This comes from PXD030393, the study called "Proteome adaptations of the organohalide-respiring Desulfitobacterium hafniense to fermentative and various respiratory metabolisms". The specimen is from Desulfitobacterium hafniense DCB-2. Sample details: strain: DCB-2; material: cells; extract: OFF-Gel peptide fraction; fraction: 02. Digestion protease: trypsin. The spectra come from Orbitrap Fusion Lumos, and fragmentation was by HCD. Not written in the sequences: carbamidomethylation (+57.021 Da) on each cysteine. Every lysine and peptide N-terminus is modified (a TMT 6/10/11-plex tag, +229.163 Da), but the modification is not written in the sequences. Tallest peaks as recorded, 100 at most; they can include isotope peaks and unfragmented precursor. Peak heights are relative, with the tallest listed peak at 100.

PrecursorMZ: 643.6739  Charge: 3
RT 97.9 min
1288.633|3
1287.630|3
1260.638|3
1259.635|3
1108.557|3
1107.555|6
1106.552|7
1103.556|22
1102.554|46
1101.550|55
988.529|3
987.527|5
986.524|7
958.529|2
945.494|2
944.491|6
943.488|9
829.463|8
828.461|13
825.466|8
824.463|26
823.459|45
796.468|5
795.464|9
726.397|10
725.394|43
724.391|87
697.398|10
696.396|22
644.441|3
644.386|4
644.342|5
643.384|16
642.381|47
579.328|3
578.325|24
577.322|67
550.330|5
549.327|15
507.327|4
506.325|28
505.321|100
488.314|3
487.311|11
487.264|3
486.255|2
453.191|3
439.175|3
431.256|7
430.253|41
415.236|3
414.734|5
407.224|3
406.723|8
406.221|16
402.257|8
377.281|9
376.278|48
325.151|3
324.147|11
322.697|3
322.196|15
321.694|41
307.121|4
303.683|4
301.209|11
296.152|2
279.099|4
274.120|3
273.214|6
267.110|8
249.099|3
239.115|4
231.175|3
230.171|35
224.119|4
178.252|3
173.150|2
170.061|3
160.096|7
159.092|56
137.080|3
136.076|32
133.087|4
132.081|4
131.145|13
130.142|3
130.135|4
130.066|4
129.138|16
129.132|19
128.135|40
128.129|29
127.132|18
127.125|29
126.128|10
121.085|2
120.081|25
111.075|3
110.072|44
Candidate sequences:
#1 AEFFVYDWHEK, secure
Formula: C88[13C]8H131N17[15N]2O23 | Monoisotopic mass: 1927.9874 Da | Mass error: +6.4 ppm | Intensity explained: 92% | From protein: Molybdopterin oxidoreductase (Dhaf_3471, B8FQ28) | Protein positions: 626-636 | Measured neutral mass: 1928.000 Da | Residues whose order the peaks leave open: none
Explained peaks: 505.321 is y2; 724.391 is b4; 577.322 is b3; 159.092 is immonium W; 1101.550 is b7; 376.278 is y1; 1102.554 is b7 M+1; 823.459 is b5; 110.072 is immonium H; 725.394 is b4 M+1; 430.253 is b2; 321.694 is y3^2+; 128.135 is reporter ion; 230.171 is cleaved tag; 136.076 is immonium Y; 127.125 is reporter ion; 128.129 is reporter ion; 506.325 is y2 M+1; 824.463 is b5 M+1; 120.081 is immonium F; 578.325 is b3 M+1; 1103.556 is b7 M+2; 696.396 is a4; 129.132 is reporter ion; 127.132 is reporter ion; 406.221 is y4-NH3^2+; 129.138 is reporter ion; 322.196 is y3^2+ M+1; 549.327 is a3; 131.145 is reporter ion; 828.461 is y4; 301.209 is b1; 487.311 is y2-H2O; 324.147 is internal-WH; 126.128 is reporter ion; 697.398 is a4 M+1; 726.397 is b4 M+2; 943.488 is y5; 377.281 is y1 M+1; 795.464 is a5; 406.723 is y4-NH3^2+ M+1; 825.466 is b5 M+2; 267.110 is internal-HE; 402.257 is a2; 829.463 is y4 M+1; 1106.552 is y6; 431.256 is b2 M+1; 160.096 is immonium W M+1; 986.524 is b6; 273.214 is a1; 944.491 is y5 M+1; 1107.555 is y6 M+1; 414.734 is y4^2+; 987.527 is b6 M+1; 796.468 is a5 M+1; 550.330 is a3 M+1; 279.099 is internal-YD; 239.115 is internal-HE-CO; 130.135 is reporter ion; 507.327 is y2 M+2; 579.328 is b3 M+2; 130.142 is reporter ion; 1260.638 is a8 M+1; 1259.635 is a8; 137.080 is immonium Y M+1; 1287.630 is b8; 415.236 is y4^2+ M+1; 231.175 is cleaved tag M+1; 325.151 is internal-WH M+1; 439.175 is internal-DWH; 322.697 is y3^2+ M+2; 988.529 is b6 M+2; 488.314 is y2-H2O M+1; 407.224 is y4-NH3^2+ M+2; 249.099 is internal-HE-H2O; 111.075 is immonium H M+1; 1288.633 is b8 M+1; 1108.557 is y6 M+2; 453.191 is internal-WHE; 296.152 is internal-WH-CO; 121.085 is immonium F M+1; 945.494 is y5 M+2; 958.529 is a6